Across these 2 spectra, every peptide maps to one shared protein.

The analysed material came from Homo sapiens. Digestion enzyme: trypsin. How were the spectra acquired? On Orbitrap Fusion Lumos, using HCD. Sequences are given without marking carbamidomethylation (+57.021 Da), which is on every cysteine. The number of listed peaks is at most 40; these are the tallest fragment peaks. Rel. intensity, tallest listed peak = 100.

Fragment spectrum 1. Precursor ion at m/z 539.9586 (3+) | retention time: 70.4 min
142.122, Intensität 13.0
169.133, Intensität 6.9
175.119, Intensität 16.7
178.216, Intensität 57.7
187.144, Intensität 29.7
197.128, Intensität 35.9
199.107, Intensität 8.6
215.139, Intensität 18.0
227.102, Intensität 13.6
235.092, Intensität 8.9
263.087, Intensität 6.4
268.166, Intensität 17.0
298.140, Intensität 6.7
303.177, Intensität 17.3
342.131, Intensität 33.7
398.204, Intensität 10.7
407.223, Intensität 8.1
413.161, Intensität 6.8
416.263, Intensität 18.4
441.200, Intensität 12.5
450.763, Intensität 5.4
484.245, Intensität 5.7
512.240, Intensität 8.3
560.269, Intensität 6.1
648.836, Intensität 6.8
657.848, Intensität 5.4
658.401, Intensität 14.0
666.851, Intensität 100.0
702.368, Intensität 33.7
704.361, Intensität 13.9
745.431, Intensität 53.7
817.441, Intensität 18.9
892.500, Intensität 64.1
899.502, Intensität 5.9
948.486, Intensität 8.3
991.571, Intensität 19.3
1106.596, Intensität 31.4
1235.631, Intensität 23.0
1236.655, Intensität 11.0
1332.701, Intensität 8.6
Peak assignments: y1 +R at 175.119 | y2 +Q at 303.177 | y3 +L at 416.263 | y4 +K(+114.04) at 658.401 | y5 +S at 745.431 | y6 +F at 892.500 | y7 +V at 991.571 | y8 +D at 1106.596 | y9 +E at 1235.631 | y10 +P at 1332.701 | y10^2 at 666.851 | y11^2 +A at 702.368 | b2 +LT at 215.139 | y10-H2O^2 at 657.848 | b2-H2O at 197.128 | b3-H2O at 268.166 | a2 at 187.144 | internal PE-CO at 199.107 | internal PE at 227.102 | internal APE at 298.140 | internal PED at 342.131 | internal PEDV at 441.200
Leading candidate: LTAPEDVFSK(+114.04)LQR (secure)

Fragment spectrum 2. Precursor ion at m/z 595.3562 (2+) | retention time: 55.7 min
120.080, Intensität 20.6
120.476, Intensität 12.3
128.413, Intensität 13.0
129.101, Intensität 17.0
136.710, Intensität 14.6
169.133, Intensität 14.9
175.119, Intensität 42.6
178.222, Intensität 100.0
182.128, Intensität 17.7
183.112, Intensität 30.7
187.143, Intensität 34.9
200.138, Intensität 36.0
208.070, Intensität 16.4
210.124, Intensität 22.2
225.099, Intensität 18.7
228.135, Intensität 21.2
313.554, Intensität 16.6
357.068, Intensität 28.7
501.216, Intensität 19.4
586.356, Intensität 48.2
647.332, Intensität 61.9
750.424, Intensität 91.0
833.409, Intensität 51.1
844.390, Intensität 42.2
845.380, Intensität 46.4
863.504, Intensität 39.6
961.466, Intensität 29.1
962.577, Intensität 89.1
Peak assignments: y1 +R at 175.119 | y5 at 750.424 | y6 +L at 863.504 | y7 +V at 962.577 | b2 +QV at 228.135 | b2-H2O at 210.124 | a2 at 200.138 | immonium F at 120.080
Leading candidate: QVVLSK(+114.04)FVR (secure)

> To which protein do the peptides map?
Nuclear pore complex protein Nup205 (NUP205, Q92621).